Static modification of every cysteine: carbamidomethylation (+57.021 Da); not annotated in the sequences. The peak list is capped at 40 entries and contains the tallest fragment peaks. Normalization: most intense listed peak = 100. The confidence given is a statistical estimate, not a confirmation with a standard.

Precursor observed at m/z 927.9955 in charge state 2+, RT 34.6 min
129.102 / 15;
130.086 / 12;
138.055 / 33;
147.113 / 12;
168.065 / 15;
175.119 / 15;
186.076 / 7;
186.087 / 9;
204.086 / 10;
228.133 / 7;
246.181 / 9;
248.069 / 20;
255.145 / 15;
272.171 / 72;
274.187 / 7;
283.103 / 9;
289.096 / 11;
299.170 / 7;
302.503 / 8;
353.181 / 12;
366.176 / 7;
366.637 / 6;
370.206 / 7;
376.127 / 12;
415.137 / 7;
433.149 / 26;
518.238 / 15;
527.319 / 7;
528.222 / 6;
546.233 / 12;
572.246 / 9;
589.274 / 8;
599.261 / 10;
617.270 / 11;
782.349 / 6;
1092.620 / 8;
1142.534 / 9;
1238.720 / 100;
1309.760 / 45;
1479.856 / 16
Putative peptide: SCQGLAPSQGRPGLSLVK - high, 90%
PTMs: only the fixed ones | Theoretical neutral mass: 1853.9782 Da | Precursor mass error: -0.9 ppm | Intensity explained: 60% | Cleavages seen: 8 of 17 | From protein: Collagen alpha-1(VI) chain (COL6A1, P12109) | Location: 773-790 | Species: Homo sapiens | Measured neutral mass: 1853.976 Da | Order taken from the database: S1-C2, P7-R11, P12-L16
Labelled peaks: y1+ 147.113, y2+ 246.181, y12+ 1238.720, y13+ 1309.760, y15+ 1479.856, b2+ 248.069, b3+ 376.127, b4+ 433.149, b5+ 546.233, b6+ 617.270, b11+ 1142.534, y1-H2O+ 129.102, y1-NH3+ 130.086, b4-H2O+ 415.137, b5-H2O+ 528.222, b6-H2O+ 599.261, a5+ 518.238, a6+ 589.274, int(QG) 186.087, int(CQ) 289.096, int(QGL) 299.170, int(QGLA) 370.206

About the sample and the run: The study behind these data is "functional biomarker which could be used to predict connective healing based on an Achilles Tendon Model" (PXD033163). Sample source (organism): Homo sapiens. Conditions of this sample: material: Achilles tendon biopsy; clinical group: acute Achilles tendon rupture; method: C18 nanoLC, Q Exactive HF, data-dependent HCD. The digestion used trypsin. Fragmentation by HCD.